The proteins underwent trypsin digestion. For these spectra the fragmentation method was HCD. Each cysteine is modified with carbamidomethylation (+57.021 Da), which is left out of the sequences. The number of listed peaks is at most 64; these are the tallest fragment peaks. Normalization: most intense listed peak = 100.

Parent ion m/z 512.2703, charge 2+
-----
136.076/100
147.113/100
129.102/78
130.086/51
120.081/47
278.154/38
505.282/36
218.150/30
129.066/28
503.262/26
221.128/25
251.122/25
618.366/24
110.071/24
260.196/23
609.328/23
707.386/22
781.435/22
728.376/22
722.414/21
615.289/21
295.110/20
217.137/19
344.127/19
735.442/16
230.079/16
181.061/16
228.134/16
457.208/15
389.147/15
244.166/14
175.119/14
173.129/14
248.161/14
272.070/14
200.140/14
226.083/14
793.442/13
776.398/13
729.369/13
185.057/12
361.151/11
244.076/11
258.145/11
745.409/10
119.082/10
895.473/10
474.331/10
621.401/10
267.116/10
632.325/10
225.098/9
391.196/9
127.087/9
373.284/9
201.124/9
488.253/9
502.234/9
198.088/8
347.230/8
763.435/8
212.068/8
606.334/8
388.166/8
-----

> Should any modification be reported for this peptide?
None.

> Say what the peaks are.
- y1-H2O, 129.102
- y1-NH3, 130.086
- imm. Y, 136.076
- y1, 147.113
- int. LN-CO, 200.140
- b2-H2O, 225.098
- b2-NH3, 226.083
- int. LN, 228.134
- y2, 278.154
- b3-H2O, 388.166
- b3-NH3, 389.147
- int. NYL, 391.196
- y4-NH3, 488.253
- b4-NH3, 502.234
- prec-H2O^2+, 503.262
- y4, 505.282
- b5-H2O, 615.289
- y5, 618.366
- b6-H2O, 728.376
- y6, 781.435
- y7, 895.473

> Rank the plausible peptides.
QNYLNLMK
Match confidence: confident, 99%
Close rivals: none close
Further peaks fit a co-eluting peptide: ECNFTLLK/2 at m/z 512.76, with y2 260.196, y3 373.284, y4 474.331, y5 621.401, y6 735.442